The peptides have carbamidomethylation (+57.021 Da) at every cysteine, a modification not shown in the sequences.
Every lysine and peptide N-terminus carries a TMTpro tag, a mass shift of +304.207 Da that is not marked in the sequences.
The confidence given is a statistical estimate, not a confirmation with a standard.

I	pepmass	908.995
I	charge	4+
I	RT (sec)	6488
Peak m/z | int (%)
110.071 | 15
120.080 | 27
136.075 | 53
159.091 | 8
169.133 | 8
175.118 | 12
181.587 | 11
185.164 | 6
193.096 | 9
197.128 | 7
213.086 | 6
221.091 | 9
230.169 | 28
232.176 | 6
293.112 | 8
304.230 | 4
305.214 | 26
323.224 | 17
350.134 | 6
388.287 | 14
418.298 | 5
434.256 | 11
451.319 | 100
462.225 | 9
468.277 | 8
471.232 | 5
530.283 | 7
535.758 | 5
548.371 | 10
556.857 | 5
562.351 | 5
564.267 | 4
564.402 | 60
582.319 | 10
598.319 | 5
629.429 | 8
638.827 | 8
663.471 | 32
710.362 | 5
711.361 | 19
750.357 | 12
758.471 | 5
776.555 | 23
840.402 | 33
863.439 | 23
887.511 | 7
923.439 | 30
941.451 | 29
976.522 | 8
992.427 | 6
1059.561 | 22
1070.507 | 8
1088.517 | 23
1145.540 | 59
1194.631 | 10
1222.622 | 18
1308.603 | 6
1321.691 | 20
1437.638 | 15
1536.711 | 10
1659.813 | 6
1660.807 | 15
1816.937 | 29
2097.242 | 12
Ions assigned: 451.319: y1; 564.402: y2; 663.471: y3; 776.555: y4; 2097.242: y13; 468.277: b1; 582.319: b2; 711.361: b3; 840.402: b4; 941.451: b5; 1088.517: b6; 1145.540: b7; 1308.603: b8; 1437.638: b9; 1536.711: b10; 923.439: b5-H2O; 1070.507: b6-H2O; 169.133: internal VP-CO; 193.096: internal GY-CO; 197.128: internal VP; 221.091: internal GY; 293.112: internal YE; 350.134: internal GYE; 562.351: internal KE; 629.429: internal PVK; 758.471: internal PVKE; 887.511: internal PVKEE; 120.080: immonium F; 136.075: immonium Y; 305.214: tag ion
Potential peptides:
  YNEETFGYEVPVKEEGDYVLVLK (prob. 0.99)
PTMs: only the fixed ones; Calculated monoisotopic mass: 3631.9483 Da; Matched intensity: 64%; Protein: Malectin (Mlec, Q6ZQI3); Precursor neutral mass: 3631.951 Da; Residues whose order the peaks leave open: P11-V19

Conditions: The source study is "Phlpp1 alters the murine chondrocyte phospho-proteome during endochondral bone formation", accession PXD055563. Sample from Mus musculus. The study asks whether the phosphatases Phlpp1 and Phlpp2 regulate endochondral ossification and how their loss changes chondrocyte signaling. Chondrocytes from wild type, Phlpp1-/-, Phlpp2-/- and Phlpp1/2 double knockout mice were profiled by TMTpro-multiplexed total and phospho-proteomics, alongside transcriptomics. Sample conditions: material: chondrocytes; extract: total protein (unenriched); fraction: 02. Protease for the digest: trypsin. Measurements were performed with Orbitrap Fusion Lumos as the instrument.